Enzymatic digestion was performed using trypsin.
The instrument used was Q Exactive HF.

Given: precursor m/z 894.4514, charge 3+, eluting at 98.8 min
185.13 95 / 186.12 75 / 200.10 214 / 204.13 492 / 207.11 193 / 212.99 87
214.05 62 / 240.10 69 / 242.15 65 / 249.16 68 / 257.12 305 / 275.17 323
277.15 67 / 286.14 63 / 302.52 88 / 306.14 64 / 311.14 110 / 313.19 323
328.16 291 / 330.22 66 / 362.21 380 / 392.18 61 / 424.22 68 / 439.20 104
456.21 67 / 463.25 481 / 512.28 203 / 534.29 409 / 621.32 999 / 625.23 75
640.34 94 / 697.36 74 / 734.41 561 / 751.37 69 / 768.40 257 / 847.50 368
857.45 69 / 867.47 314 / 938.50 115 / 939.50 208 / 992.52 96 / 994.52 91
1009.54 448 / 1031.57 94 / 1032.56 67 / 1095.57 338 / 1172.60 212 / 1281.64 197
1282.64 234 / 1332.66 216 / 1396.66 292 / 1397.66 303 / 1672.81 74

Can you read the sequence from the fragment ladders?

Neutral precursor mass: 2680.332 Da, from m/z 894.4514 at charge 3+.

y-ion ladder, read starting at the C-terminus, from H2O plus a proton (19.018):
y2 204.13: +185.11 = a gap (could be G + K, in either order)
y3 275.17: +71.04 = A
y4 362.21: +87.04 = S
y5 463.25: +101.04 = T
y6 534.29: +71.04 = A
y7 621.32: +87.03 = S
y8 734.41: +113.09 = L/I
y9 847.50: +113.09 = L/I
y10 994.52: +147.02 = M(+15.99)
y11 1095.57: +101.05 = T
y? 1281.64: +186.07 = a gap (could be W, or A + D, or E + G, in either order)
y? 1396.66: +115.02 = D
y? 1672.81: +276.15 = a gap (could be L/I + Y, in either order)
Intact peptide (MH+) less the final y ion: 1008.53 = a gap of unknown composition

b series, read from the N-terminus, beginning at a proton (1.007):
b2 185.13: +184.12 = a gap (could be A + L/I, in either order)
b3 313.19: +128.06 = Q
b5 512.28: +199.09 = a gap (could be A + Q, in either order)
b6 640.34: +128.06 = Q
b7 697.36: +57.02 = G
b8 768.40: +71.04 = A
b9 867.47: +99.07 = V
b10 938.50: +71.03 = A
b11 1009.54: +71.04 = A
b12 1172.60: +163.06 = Y

Between the cleavages of b 1172.60 and y 1396.66, by the precursor mass: 113.09 = L/I

These singly charged ions give only part of the sequence: [gap 184.12]Q[gap 199.09]QGAVAAYLD[gap 186.07]TM[+15.9949]LLSATSA[gap 185.11]. Each L may be isoleucine.

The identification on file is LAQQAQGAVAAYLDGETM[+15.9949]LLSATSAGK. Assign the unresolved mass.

The gap of 184.12 is LA, calculated 184.121.
The gap of 199.09 is QA, calculated 199.096.
The gap of 186.07 is GE, calculated 186.064.
The gap of 185.11 is GK, calculated 185.116.
Its calculated mass is 2680.338 Da, and the precursor gives 2680.332.

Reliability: 99%
Explained peaks: y7 621.32, y8 734.41, y2 204.13, y5 463.25, b11 1009.54, y6 534.29, y4 362.21, y9 847.50, y11 1095.57, b3 313.19, y3 275.17, b9 867.47, internal QQ 257.12, y14+i 1397.66, y14 1396.66, internal AQQ 328.16, b8 768.40, y13+i 1282.64, internal AQ 200.10, b12 1172.60, b5 512.28, y13 1281.64, b10 938.50, b11-17 992.52, b2 185.13, b6 640.34, y11-64 1031.57, y10 994.52, y2-18 186.12, b7 697.36, y16 1672.81, b8-17 751.37, internal YL-28 249.16, b4-17 424.22, internal YL 277.15, internal AVA 242.15, internal AAY 306.14, internal LDG 286.14, internal YLD 392.18